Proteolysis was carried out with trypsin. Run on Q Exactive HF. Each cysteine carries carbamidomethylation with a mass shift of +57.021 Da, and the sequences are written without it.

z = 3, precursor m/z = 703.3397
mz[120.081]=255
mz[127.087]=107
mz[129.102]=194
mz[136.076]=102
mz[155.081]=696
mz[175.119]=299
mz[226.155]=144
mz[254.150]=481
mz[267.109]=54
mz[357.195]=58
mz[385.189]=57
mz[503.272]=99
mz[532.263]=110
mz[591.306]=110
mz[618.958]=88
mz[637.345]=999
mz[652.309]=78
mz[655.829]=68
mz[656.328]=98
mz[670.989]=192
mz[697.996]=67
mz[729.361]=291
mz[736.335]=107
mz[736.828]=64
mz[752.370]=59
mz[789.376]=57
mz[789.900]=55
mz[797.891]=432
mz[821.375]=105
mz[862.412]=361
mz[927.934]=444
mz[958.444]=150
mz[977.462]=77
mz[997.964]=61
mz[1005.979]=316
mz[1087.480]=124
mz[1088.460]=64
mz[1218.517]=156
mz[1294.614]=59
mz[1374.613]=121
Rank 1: PGVMEHFETATRDPAFFR
Certainty: firm
Modifications: none
Elemental formula: C95H138N26O27S
Calculated mass: 2106.9945 Da
Cleavages seen: 11 of 17
Precursor neutral mass: 2106.997 Da
Peptide ends: one end was not made by the enzyme
Order not fixed by the main ion series: T9-R12, P14-F17
Identified fragments: imm(F) (120.081), a2 (127.087), b2 (155.081), y1 (175.119), a3 (226.155), b3 (254.150), internal EH (267.109), a4 (357.195), b4 (385.189), y10 2+ (591.306), y15 3+ (618.958), y5 (637.345), y11 2+ (655.829), y11 2+ M+1 (656.328), y17 3+ (670.989), y12 2+ (729.361), b13 2+ (736.335), y6 (752.370), y13-NH3 2+ (789.376), y13 2+ (797.891), y14 2+ (862.412), y15 2+ (927.934), b17-H2O 2+ (958.444), y16 2+ (977.462), y17 2+ (1005.979)